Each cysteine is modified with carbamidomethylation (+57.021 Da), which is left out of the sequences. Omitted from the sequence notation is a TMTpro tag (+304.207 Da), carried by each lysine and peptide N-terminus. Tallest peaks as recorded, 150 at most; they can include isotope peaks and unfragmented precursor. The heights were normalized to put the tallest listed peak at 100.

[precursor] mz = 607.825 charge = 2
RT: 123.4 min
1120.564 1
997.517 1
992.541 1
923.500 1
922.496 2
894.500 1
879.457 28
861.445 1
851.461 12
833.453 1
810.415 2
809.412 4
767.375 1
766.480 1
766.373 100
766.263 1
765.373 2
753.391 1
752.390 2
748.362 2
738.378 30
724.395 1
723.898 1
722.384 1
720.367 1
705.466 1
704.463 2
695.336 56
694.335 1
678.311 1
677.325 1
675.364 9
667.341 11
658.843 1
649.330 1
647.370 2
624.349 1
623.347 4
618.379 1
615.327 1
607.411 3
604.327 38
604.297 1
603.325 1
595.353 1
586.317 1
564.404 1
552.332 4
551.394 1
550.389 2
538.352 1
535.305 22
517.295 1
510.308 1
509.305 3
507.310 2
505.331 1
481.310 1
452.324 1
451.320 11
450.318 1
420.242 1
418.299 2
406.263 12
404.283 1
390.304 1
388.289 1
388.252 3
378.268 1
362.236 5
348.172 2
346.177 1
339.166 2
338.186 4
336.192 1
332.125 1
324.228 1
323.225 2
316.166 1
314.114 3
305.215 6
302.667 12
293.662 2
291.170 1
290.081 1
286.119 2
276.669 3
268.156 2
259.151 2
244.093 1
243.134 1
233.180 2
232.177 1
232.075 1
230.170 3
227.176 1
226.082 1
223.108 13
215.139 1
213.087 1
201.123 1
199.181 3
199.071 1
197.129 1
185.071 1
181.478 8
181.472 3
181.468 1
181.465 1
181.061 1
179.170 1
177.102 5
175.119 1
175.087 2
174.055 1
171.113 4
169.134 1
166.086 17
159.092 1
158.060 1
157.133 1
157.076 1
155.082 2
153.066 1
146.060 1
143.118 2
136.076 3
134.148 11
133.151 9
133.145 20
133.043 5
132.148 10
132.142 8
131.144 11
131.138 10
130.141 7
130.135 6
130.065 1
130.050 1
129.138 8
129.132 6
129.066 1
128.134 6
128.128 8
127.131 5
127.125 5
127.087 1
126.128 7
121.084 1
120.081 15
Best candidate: TECALLGF 99%
Molecular formula: C48[13C]7H88N10[15N]2O16S
Theoretical neutral mass: 1213.6338 Da
Bonds covered: 7 of 7
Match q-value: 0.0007
Observed mass: 1213.635 Da
Specificity: one end was not made by the enzyme
Explained peaks: 766.373 is b4, 695.336 is b3, 738.378 is a4, 879.457 is b5, 535.305 is b2, 133.145 is tag reporter, 166.086 is y1, 120.081 is F immonium, 223.108 is y2, 851.461 is a5, 406.263 is b1, 134.148 is tag reporter, 667.341 is a3, 131.144 is tag reporter, 132.148 is tag reporter, 131.138 is tag reporter, 133.151 is tag reporter, 128.128 is tag reporter, 132.142 is tag reporter, 129.138 is tag reporter, 126.128 is tag reporter, 130.141 is tag reporter, 129.132 is tag reporter, 130.135 is tag reporter, 305.215 is whole tag, 128.134 is tag reporter, 133.043 is C(cam) immonium, 127.131 is tag reporter, 127.125 is tag reporter, 171.113 is LG internal, 199.181 is LL-CO internal, 748.362 is b4-H2O, 507.310 is a2, 143.118 is LG-CO internal, 378.268 is a1, 227.176 is LL internal, 677.325 is b3-H2O, 336.192 is y3, 517.295 is b2-H2O, 992.541 is b6, 290.081 is EC internal, 861.445 is b5-H2O, 767.375 is b4 M+1, 232.075 is CA internal, 121.084 is F immonium M+1

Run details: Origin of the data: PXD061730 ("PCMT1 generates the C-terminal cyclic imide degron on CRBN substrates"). Organisms in this study: Homo sapiens and Mus musculus. Conditions of this sample: run type: fraction series; material: hippocampus; tmt channels: wild type and Crbn knockout mice (4 each); fraction: 7. Digest: trypsin. Mass spectrometer: Orbitrap Eclipse. Fragmentation method: HCD.